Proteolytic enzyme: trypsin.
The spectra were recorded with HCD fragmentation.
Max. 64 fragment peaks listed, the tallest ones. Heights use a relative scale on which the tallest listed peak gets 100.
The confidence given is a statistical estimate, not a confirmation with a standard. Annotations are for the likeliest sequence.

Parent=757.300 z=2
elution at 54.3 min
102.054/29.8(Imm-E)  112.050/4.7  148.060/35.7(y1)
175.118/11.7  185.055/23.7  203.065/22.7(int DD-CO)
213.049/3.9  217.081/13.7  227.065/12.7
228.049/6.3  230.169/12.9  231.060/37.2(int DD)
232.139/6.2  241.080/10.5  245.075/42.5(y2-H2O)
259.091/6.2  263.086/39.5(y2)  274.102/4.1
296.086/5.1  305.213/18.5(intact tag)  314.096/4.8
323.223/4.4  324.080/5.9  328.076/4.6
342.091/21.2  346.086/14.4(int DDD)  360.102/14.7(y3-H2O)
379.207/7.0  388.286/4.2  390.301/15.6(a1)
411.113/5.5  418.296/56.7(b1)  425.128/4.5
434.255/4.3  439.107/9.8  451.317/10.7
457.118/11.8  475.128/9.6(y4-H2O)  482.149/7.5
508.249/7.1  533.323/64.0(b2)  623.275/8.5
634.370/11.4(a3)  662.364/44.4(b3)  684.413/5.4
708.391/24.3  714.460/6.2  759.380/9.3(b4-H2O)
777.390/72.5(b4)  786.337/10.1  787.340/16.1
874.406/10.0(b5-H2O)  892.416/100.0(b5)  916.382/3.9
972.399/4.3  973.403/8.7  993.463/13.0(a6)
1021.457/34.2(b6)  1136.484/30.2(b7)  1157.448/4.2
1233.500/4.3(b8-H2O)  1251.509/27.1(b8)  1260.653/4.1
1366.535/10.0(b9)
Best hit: [TMTpro]-LDEDDEDDDE (confidence 0.99)
Theoretical neutral mass: 1512.5912 Da
Matched intensity: 70%
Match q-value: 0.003
Cleavage: one end was not made by the enzyme
Stretches of unproven order: none